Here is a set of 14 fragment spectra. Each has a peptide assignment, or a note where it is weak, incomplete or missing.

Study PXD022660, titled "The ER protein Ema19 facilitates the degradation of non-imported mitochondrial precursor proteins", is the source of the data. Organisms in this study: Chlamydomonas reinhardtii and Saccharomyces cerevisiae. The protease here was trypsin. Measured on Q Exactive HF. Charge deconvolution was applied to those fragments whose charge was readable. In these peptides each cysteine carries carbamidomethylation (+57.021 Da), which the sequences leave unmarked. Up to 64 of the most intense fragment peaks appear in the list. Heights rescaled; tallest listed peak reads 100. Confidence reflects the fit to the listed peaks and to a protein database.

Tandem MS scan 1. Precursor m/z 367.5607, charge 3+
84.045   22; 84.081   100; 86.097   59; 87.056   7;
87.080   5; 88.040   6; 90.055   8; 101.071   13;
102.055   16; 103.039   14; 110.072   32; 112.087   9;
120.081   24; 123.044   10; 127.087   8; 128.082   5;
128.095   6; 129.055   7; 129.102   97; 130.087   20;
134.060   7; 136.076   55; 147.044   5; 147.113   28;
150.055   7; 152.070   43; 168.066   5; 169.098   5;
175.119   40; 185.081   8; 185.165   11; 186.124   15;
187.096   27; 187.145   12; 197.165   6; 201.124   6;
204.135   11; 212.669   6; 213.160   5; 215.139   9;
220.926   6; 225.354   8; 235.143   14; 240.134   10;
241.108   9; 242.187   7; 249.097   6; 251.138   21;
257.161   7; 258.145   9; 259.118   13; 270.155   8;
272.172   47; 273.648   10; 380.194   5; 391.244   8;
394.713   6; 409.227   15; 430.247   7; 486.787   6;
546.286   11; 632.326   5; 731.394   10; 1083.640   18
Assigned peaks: y1 +K (147.11); y5 (632.33); y6 +V (731.39); y7 2+ +K (430.25); y8 2+ +I (486.79); b2 +KI (242.19); y1-H2O (129.10); y1-NH3 (130.09); y2-H2O (257.16); y2-NH3 (258.15); imm(E-H2O) (84.05); imm(K-NH3) (84.08); imm(L/I) (86.10); imm(Q) (101.07); imm(E) (102.06)
Best candidate: KIKVEEVQK
Certainty: high, 90%
Precursor mass error: +0.1 ppm; Cleavages seen: 5 of 8; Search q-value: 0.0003; Protein: Multisite-specific tRNA:(cytosine-C(5))-methyltransferase (NCL1, P38205); Protein positions: 438-446; Organism: Saccharomyces cerevisiae; Measured neutral mass: 1099.660 Da

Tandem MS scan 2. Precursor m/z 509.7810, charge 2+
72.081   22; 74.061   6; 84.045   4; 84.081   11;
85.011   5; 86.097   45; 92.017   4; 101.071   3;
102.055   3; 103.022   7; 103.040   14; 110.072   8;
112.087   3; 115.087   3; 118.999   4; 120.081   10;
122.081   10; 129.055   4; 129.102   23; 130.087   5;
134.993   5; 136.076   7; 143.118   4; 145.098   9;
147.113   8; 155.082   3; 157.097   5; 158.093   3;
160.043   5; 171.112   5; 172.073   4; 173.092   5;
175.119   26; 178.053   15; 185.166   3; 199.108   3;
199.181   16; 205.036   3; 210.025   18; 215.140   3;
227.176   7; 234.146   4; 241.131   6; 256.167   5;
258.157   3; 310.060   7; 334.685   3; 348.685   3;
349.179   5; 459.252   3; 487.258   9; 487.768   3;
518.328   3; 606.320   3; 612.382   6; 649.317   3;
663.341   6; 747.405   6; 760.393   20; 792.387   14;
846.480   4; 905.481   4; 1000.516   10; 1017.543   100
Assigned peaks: y1 +R (175.12); y3 +SS (349.18); y6 +NSI (663.34); y7 +E (792.39); y8 +L (905.48); b2 +IL (227.18); y1-NH3 (158.09); a2 (199.18); imm(E-H2O) (84.05); imm(L/I) (86.10); imm(E) (102.06); imm(R-NH3) (112.09)
Best candidate: ILENSISSR
Certainty: very high, 99%
Precursor mass error: +1.9 ppm; Cleavages seen: 5 of 8; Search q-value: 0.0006; Protein: Protein MUK1 (MUK1, Q02866); Protein positions: 428-436; Organism: Saccharomyces cerevisiae; Measured neutral mass: 1017.547 Da

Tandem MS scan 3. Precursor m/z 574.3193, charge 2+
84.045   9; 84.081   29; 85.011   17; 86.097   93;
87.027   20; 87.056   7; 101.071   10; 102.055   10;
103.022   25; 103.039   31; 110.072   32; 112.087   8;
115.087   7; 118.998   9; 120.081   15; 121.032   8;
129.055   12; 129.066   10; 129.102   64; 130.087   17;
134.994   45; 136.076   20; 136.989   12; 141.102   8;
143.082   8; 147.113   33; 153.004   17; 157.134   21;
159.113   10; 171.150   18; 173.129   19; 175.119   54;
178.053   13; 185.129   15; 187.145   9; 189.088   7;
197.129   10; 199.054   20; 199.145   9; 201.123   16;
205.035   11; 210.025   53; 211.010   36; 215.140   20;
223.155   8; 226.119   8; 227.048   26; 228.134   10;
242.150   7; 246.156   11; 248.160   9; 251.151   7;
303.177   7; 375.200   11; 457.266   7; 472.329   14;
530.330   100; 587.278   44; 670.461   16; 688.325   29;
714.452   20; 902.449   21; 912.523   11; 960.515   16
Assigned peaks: y1 +K (147.11); b10 (902.45); y1-H2O (129.10); y1-NH3 (130.09); imm(K-NH3) (84.08)
Best candidate: SGAAKAVTDTVK
Certainty: low, 60%
Measured neutral mass: 1146.624 Da

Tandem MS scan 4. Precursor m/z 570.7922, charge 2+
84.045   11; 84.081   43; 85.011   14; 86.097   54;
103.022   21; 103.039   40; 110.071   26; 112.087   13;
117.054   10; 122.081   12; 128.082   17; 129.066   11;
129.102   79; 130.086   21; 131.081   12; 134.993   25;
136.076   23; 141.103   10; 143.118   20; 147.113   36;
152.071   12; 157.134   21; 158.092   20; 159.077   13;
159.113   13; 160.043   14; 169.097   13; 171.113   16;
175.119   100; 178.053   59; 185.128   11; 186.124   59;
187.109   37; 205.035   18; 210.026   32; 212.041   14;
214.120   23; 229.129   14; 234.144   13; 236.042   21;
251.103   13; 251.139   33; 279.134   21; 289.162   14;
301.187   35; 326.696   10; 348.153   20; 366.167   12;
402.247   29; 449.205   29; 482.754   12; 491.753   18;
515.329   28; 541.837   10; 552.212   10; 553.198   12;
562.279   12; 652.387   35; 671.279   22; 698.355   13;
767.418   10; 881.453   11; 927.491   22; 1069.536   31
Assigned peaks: y1 +R (175.12); y2 +N (289.16); y3 +L (402.25); y4 +I (515.33); y5 +H (652.39); y5 2+ (326.70); y6 +D (767.42); y7 +N (881.45); y8 2+ +T (491.75); y9 +S (1069.54); b2 +AS (159.08); y1-NH3 (158.09); y8-H2O 2+ (482.75); a2 (131.08); parent-NH3 2+ (562.28); imm(L/I) (86.10); imm(H) (110.07); imm(R-NH3) (112.09)
Best candidate: ASTNDHILNR
Certainty: very high, 99%
Precursor mass error: +1.3 ppm; Cleavages seen: 9 of 9; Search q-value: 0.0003; Protein: Nucleoporin NUP145 (NUP145, P49687); Protein positions: 1126-1135; Organism: Saccharomyces cerevisiae; Measured neutral mass: 1139.570 Da

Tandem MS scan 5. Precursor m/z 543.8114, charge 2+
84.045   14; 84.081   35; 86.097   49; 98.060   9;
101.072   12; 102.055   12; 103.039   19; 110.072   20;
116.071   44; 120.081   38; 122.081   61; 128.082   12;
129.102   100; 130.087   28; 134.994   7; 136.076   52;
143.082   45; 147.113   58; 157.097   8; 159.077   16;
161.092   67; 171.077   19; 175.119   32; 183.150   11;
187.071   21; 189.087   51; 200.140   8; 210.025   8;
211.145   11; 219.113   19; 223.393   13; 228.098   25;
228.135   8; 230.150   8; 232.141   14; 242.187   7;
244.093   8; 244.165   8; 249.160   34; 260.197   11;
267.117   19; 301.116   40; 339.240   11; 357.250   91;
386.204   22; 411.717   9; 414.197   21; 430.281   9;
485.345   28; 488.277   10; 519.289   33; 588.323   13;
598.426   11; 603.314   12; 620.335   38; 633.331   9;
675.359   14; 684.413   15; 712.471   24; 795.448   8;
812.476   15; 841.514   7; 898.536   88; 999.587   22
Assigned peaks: y1 +K (147.11); y2 +L (260.20); y3 +P (357.25); y4 +K (485.35); y5 +I (598.43); y6 +N (712.47); y7 +E (841.51); y8 +G (898.54); y9 +T (999.59); b2 +ST (189.09); y1-H2O (129.10); y1-NH3 (130.09); y2-H2O (242.19); y3-H2O (339.24); b2-H2O (171.08); b3-H2O (228.10); a2 (161.09); internal GEN (301.12); internal GENI (414.20); imm(E-H2O) (84.05); imm(K-NH3) (84.08); imm(L/I) (86.10); imm(E) (102.06)
Best candidate: STGENIKPLK
Certainty: very high, 99%
Precursor mass error: +0.2 ppm; Cleavages seen: 9 of 9; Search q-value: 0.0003; Protein: Putative glucokinase-2 (EMI2, Q04409); Protein positions: 150-159; Organism: Saccharomyces cerevisiae; Measured neutral mass: 1085.608 Da

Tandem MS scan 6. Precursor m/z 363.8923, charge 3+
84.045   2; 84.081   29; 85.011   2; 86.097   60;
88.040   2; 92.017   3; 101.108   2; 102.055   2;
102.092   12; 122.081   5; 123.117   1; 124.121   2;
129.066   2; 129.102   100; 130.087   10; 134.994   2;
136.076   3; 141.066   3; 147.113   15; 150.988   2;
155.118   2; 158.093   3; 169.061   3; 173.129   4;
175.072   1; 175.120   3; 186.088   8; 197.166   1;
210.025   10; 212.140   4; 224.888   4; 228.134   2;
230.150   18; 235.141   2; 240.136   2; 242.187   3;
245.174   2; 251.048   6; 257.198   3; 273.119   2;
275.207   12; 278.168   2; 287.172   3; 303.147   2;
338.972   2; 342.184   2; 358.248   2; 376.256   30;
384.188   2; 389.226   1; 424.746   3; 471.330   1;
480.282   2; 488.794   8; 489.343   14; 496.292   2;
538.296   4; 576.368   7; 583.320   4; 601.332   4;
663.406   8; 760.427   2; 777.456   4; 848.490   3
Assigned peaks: y1 +K (147.11); y2 +K (275.21); y3 +T (376.26); y4 +I (489.34); y4 2+ (245.17); y5 +S (576.37); y6 +S (663.41); y7 +N (777.46); y7 2+ (389.23); y8 +A (848.49); y8 2+ (424.75); y9 2+ +K (488.79); b2 +LK (242.19); b6 (601.33); y1-H2O (129.10); y1-NH3 (130.09); y2-H2O (257.20); y3-H2O (358.25); y4-H2O (471.33); y7-NH3 (760.43); y9-NH3 2+ (480.28); b5-H2O (496.29); b6-H2O (583.32); internal AN-CO (158.09); internal SS (175.07); internal AN (186.09); internal TK-H2O (212.14); internal TK (230.15); internal ANS (273.12); imm(K-NH3) (84.08); imm(L/I) (86.10); imm(K) (101.11)
Best candidate: LKANSSITKK
Certainty: very high, 99%
Precursor mass error: -0.3 ppm; Cleavages seen: 9 of 9; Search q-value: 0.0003; Protein: Ribosome-associated complex subunit SSZ1 (SSZ1, P38788); Protein positions: 262-271; Organism: Saccharomyces cerevisiae; Measured neutral mass: 1088.655 Da

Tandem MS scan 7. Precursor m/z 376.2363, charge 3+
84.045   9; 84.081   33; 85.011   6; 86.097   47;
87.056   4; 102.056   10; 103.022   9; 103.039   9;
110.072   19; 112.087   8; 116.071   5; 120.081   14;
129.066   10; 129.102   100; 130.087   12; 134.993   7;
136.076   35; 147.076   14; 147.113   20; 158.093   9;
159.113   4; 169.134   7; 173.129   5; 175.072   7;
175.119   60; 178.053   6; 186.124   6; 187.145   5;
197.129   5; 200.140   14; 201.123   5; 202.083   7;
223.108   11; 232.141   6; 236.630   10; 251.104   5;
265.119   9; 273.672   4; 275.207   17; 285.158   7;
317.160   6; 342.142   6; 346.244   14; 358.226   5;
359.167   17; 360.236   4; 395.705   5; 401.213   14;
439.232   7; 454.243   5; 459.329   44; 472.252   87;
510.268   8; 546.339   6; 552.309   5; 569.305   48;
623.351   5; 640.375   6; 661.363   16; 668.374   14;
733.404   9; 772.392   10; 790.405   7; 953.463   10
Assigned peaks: y1 +K (147.11); y2 +K (275.21); y3 +A (346.24); y4 +L (459.33); b4 (472.25); b4 2+ (236.63); b5 +P (569.31); b5 2+ (285.16); b6 +V (668.37); y1-H2O (129.10); y1-NH3 (130.09); b4-H2O (454.24); a6 (640.38); internal RSD (359.17); imm(K-NH3) (84.08); imm(L/I) (86.10); imm(R-NH3) (112.09)
Best candidate: IRSDPVLAKK
Certainty: very high, 99%
Precursor mass error: +0.1 ppm; Cleavages seen: 6 of 9; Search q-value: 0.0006; Protein: Mitochondrial import receptor subunit TOM70 (TOM70, P07213); Protein positions: 594-603; Organism: Saccharomyces cerevisiae; Measured neutral mass: 1125.687 Da

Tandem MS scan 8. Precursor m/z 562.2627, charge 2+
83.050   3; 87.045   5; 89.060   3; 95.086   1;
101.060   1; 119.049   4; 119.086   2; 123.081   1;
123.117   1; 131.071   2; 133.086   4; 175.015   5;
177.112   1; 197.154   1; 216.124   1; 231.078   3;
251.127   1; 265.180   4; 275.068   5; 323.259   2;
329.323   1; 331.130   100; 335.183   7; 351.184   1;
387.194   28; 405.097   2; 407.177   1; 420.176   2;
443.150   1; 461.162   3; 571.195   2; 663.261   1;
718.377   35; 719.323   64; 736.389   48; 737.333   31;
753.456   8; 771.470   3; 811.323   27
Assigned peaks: y3 +DPR (387.19); b7 (737.33); b7-H2O (719.32)
Best candidate: AWYAASSDPR
Certainty: low, 60%
Measured neutral mass: 1122.511 Da

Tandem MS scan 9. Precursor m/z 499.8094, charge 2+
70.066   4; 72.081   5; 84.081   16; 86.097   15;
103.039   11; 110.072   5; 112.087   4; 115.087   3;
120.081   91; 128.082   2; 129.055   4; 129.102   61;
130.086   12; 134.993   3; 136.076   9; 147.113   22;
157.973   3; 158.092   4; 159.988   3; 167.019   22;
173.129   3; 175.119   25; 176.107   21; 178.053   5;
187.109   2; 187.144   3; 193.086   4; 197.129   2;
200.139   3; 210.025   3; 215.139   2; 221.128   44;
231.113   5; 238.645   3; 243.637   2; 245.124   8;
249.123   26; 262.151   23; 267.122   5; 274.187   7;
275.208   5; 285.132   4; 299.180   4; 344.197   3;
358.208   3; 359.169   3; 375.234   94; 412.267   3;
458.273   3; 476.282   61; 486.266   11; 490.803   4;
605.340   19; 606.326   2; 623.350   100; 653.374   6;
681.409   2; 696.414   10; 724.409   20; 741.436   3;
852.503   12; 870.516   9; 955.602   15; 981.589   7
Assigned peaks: y1 +K (147.11); y2 +K (275.21); y3 +H (412.27); b6 (724.41); b7 +K (852.50); y1-H2O (129.10); y1-NH3 (130.09); a6 (696.41); parent-H2O 2+ (490.80); imm(V) (72.08); imm(K-NH3) (84.08); imm(L/I) (86.10); imm(H) (110.07); imm(F) (120.08)
Best candidate: VINFIHKK
Certainty: low, 40%
Measured neutral mass: 997.604 Da

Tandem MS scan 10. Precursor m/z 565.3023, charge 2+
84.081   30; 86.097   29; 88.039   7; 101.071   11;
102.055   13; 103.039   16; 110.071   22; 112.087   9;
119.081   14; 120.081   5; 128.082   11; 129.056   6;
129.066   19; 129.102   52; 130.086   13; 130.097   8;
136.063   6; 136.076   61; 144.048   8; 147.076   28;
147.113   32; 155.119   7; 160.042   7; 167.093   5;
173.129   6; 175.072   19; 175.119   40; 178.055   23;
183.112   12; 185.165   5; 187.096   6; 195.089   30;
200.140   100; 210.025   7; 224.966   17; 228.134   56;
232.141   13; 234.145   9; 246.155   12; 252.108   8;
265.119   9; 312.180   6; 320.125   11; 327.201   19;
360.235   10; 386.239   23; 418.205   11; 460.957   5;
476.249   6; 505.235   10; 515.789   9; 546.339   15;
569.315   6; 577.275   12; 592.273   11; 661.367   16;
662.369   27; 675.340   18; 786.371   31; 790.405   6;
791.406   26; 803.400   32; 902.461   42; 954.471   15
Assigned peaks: y1 +K (147.11); y2 +S (234.15); y4 +QN (476.25); y6 +AQ (675.34); y7 +Q (803.40); y8 +V (902.46); b2 +NL (228.13); b3 +V (327.20); y1-H2O (129.10); y1-NH3 (130.09); y7-NH3 (786.37); a2 (200.14); imm(K-NH3) (84.08); imm(L/I) (86.10); imm(Q) (101.07)
Best candidate: NLVQAQQNSK
Certainty: very high, 99%
Precursor mass error: +1.2 ppm; Cleavages seen: 6 of 9; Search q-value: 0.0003; Protein: Vacuolar protein sorting-associated protein 17 (VPS17, P32913); Protein positions: 362-371; Organism: Saccharomyces cerevisiae; Measured neutral mass: 1128.590 Da

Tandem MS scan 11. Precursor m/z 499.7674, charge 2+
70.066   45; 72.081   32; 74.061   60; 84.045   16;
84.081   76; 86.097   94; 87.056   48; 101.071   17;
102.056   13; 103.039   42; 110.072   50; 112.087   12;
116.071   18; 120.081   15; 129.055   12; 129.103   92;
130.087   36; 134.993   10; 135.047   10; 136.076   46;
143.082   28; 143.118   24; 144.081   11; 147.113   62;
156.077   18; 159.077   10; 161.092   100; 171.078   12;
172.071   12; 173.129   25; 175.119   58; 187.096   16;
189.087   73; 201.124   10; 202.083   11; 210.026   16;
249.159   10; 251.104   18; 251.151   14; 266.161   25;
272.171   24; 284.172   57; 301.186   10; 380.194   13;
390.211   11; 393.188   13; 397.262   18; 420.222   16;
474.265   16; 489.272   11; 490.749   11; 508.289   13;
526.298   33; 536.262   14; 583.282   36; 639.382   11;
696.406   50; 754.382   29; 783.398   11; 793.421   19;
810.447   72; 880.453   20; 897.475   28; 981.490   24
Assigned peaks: y1 +K (147.11); y2 +H (284.17); y4 +EL (526.30); y5 +I (639.38); y6 +G (696.41); y7 +N (810.45); y8 +S (897.48); b2 +TS (189.09); y1-H2O (129.10); y1-NH3 (130.09); y2-H2O (266.16); y4-H2O (508.29); y7-NH3 (793.42); y8-NH3 (880.45); b2-H2O (171.08); a1 (74.06); a2 (161.09); internal NG (172.07); internal SN (202.08); internal LH (251.15); internal ELH (380.19); imm(E-H2O) (84.05); imm(K-NH3) (84.08); imm(L/I) (86.10); imm(N) (87.06); imm(E) (102.06); imm(H) (110.07)
Best candidate: TSNGIELHK
Certainty: very high, 99%
Precursor mass error: +1.0 ppm; Cleavages seen: 7 of 8; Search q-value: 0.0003; Protein: UPF0743 protein YCR087C-A (YCR087C-A, P37263); Protein positions: 108-116; Organism: Saccharomyces cerevisiae; Measured neutral mass: 997.520 Da

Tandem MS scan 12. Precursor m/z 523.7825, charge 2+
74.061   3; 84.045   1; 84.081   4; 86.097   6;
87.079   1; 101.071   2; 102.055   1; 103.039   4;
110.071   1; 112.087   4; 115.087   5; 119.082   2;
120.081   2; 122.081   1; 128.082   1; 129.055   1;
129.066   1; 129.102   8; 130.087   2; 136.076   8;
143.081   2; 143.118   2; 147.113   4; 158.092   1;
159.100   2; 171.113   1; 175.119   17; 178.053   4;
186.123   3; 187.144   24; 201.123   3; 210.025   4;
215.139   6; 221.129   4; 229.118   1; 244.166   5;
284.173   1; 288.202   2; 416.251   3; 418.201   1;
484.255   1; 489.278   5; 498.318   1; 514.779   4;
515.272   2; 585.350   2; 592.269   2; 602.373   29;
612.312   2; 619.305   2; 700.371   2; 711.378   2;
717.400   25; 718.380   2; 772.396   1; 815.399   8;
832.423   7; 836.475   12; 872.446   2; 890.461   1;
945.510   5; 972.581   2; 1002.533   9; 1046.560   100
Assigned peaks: y1 +R (175.12); y5 (602.37); y6 +D (717.40); y7 +D (832.42); y8 +L (945.51); b2 +TL (215.14); b8 (872.45); y1-NH3 (158.09); y4-NH3 (498.32); y5-NH3 (585.35); y6-NH3 (700.37); y7-NH3 (815.40); a1 (74.06); a2 (187.14); parent-H2O 2+ (514.78); parent-NH3 2+ (515.27); parent (1046.56); imm(L/I) (86.10); imm(R-NH3) (112.09)
Best candidate: TLDDSAIRR
Certainty: very high, 99%
Precursor mass error: -1.1 ppm; Cleavages seen: 5 of 8; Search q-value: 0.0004; Protein: Adenylosuccinate lyase (ADE13, Q05911); Protein positions: 327-335; Organism: Saccharomyces cerevisiae; Measured neutral mass: 1045.550 Da

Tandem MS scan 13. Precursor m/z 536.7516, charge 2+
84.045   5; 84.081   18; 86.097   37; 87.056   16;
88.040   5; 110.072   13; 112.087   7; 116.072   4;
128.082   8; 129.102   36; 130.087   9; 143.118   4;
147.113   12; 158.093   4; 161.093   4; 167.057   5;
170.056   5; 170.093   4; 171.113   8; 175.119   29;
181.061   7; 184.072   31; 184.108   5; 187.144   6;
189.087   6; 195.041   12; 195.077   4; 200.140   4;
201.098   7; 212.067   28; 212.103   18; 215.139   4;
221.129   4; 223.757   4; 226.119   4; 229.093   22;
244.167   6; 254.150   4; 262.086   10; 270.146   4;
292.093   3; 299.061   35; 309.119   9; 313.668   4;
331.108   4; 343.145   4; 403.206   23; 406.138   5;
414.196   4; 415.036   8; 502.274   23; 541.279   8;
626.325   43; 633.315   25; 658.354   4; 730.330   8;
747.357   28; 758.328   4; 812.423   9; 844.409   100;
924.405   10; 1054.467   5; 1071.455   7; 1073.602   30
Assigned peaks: y1 +R (175.12); y3 +NN (403.21); y4 +V (502.27); y5 +M (633.32); y6 +N (747.36); y7 +P (844.41); b2 +NN (229.09); y1-NH3 (158.09); y6-NH3 (730.33); y7-NH3 2+ (414.20); b2-NH3 (212.07); b3-NH3 (309.12); a1 (87.06); a2 (201.10); internal PNM (343.15); imm(R-NH3) (112.09)
Best candidate: NNPNMVNNR
Certainty: very high, 99%
Precursor mass error: +0.6 ppm; Cleavages seen: 6 of 8; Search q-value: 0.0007; Protein: Protein CAF40 (CAF40, P53829); Protein positions: 87-95; Organism: Saccharomyces cerevisiae; Measured neutral mass: 1071.489 Da

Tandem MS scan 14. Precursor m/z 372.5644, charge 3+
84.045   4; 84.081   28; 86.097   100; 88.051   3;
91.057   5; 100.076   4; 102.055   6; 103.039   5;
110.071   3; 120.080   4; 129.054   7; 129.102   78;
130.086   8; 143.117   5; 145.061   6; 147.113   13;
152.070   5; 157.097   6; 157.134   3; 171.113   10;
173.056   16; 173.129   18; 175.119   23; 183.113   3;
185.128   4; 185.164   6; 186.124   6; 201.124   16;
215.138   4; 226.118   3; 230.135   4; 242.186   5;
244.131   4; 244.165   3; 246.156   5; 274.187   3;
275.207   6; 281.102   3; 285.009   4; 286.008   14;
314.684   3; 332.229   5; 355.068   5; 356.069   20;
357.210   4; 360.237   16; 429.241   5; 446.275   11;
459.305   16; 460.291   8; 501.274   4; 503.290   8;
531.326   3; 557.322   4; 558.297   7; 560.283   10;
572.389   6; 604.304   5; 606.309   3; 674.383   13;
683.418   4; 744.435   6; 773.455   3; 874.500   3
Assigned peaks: y1 +K (147.11); y2 +K (275.21); y3 +G (332.23); y4 +N (446.28); y6 +DI (674.38); y7 +V (773.46); y8 +T (874.50); b2 +IK (242.19); y1-H2O (129.10); y1-NH3 (130.09); y4-NH3 (429.24); imm(K-NH3) (84.08); imm(L/I) (86.10)
Best candidate: IKTVDINGKK
Certainty: very high, 99%
Precursor mass error: +0.3 ppm; Cleavages seen: 7 of 9; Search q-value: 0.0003; Protein: Ras-related protein SEC4 (SEC4, P07560); Protein positions: 59-68; Organism: Saccharomyces cerevisiae; Measured neutral mass: 1114.671 Da